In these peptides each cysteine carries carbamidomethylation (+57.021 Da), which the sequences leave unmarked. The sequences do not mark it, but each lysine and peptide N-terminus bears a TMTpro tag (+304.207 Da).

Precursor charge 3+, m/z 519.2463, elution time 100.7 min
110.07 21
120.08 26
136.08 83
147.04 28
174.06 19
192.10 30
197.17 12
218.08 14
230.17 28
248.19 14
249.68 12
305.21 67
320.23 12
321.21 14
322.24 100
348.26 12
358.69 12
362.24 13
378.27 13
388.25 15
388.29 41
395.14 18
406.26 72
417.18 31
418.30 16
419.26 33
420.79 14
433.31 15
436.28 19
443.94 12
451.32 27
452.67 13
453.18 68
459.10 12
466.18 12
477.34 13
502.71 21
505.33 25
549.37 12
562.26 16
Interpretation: unknown
Precursor neutral mass: 1554.717 Da

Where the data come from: Sample conditions: organism: Homo sapiens; influenza A virus; strain: A549; material: cells; fraction: F14. Digestion of the proteins employed trypsin. Precursor fragmentation: HCD.